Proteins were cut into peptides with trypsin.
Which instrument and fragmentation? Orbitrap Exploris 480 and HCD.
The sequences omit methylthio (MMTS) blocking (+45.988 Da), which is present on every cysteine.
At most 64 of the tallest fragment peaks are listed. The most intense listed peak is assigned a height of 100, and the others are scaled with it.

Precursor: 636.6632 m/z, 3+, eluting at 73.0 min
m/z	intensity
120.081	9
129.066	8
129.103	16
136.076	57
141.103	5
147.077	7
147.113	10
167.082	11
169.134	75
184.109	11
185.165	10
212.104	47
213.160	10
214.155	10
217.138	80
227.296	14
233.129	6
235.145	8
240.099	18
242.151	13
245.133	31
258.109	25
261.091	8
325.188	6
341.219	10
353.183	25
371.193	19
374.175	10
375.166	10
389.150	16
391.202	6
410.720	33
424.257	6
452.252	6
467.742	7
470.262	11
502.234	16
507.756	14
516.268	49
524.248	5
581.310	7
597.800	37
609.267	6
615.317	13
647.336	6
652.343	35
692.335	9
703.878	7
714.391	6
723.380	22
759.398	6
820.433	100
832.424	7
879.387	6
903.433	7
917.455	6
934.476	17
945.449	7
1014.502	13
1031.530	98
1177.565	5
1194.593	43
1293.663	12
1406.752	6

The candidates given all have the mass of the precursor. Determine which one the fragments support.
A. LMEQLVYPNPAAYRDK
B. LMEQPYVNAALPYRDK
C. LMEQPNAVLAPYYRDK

A; LMEQLVYPNPAAYRDK. The matched b and y ions number 22 for A, 8 for B and 8 for C.

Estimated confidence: near certain
Identified fragments: 147.113 = y1 | 581.310 = y4 | 652.343 = y5 | 723.380 = y6 | 820.433 = y7 | 410.720 = y7²⁺ | 934.476 = y8 | 467.742 = y8²⁺ | 1031.530 = y9 | 516.268 = y9²⁺ | 1194.593 = y10 | 597.800 = y10²⁺ | 1293.663 = y11 | 647.336 = y11²⁺ | 1406.752 = y12 | 703.878 = y12²⁺ | 832.424 = y14²⁺ | 245.133 = b2 | 374.175 = b3 | 502.234 = b4 | 615.317 = b5 | 714.391 = b6 | 129.103 = y1-H2O | 917.455 = y8-NH3 | 1014.502 = y9-NH3 | 507.756 = y9-NH3²⁺ | 1177.565 = y10-NH3 | 759.398 = y13-NH3²⁺ | 217.138 = a2 | 184.109 = int PN-CO | 185.165 = int LV-CO | 212.104 = int PN | 213.160 = int LV | 214.155 = int QL-CO | 240.099 = int EQ-H2O | 242.151 = int QL | 258.109 = int EQ | 261.091 = int ME | 341.219 = int QLV | 353.183 = int EQL-H2O | 371.193 = int EQL | 375.166 = int YPN | 389.150 = int MEQ | 470.262 = int EQLV | 136.076 = immonium Y